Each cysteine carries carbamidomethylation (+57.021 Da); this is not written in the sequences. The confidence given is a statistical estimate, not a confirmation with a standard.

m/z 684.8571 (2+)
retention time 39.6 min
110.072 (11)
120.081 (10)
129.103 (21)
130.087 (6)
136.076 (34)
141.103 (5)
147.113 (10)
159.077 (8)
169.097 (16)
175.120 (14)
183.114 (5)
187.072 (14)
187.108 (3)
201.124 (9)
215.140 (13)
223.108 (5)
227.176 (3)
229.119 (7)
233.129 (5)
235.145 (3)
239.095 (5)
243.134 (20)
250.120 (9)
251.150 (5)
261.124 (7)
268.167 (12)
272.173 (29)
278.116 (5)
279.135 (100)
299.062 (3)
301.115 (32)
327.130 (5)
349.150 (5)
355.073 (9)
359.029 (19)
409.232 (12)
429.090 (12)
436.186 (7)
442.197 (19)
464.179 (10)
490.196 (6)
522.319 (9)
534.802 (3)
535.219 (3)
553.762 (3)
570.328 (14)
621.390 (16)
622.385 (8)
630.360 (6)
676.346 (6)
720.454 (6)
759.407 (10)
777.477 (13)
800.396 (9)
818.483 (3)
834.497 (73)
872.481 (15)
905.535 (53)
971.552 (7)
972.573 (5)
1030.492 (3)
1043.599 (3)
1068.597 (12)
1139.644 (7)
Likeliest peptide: DANYAGGVVLHPR, probability 0.99
Modified residues: none
Chemical formula: C60H93N19O18
Explained intensity: 48%
Bond coverage: 11 of 12
From protein: Disintegrin and metalloproteinase domain-containing protein 2 (ADAM2, Q99965)
Location: 288-300
Precursor neutral mass: 1367.700 Da
Interpreted peaks:
110.072 (11) "immonium H"
120.081 (10) "none"
129.103 (21) "none"
130.087 (6) "none"
136.076 (34) "immonium Y"
141.103 (5) "none"
147.113 (10) "none"
159.077 (8) "a2"
169.097 (16) "none"
175.120 (14) "y1"
183.114 (5) "none"
187.072 (14) "b2"
187.108 (3) "none"
201.124 (9) "none"
215.140 (13) "none"
223.108 (5) "none"
227.176 (3) "none"
229.119 (7) "none"
233.129 (5) "none"
235.145 (3) "none"
239.095 (5) "none"
243.134 (20) "none"
250.120 (9) "NY-28 internal"
251.150 (5) "LH internal"
261.124 (7) "none"
268.167 (12) "none"
272.173 (29) "y2"
278.116 (5) "NY internal"
279.135 (100) "none"
299.062 (3) "none"
301.115 (32) "b3"
327.130 (5) "none"
349.150 (5) "ANY internal"
355.073 (9) "none"
359.029 (19) "none"
409.232 (12) "y3"
429.090 (12) "none"
436.186 (7) "a4"
442.197 (19) "none"
464.179 (10) "b4"
490.196 (6) "none"
522.319 (9) "y4"
534.802 (3) "y10(2+)"
535.219 (3) "b5"
553.762 (3) "none"
570.328 (14) "none"
621.390 (16) "y5"
622.385 (8) "none"
630.360 (6) "none"
676.346 (6) "precursor-17(2+)"
720.454 (6) "y6"
759.407 (10) "none"
777.477 (13) "y7"
800.396 (9) "none"
818.483 (3) "none"
834.497 (73) "y8"
872.481 (15) "none"
905.535 (53) "y9"
971.552 (7) "none"
972.573 (5) "none"
1030.492 (3) "none"
1043.599 (3) "none"
1068.597 (12) "y10"
1139.644 (7) "none"

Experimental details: Taxonomy: Homo sapiens. Fragmented by HCD.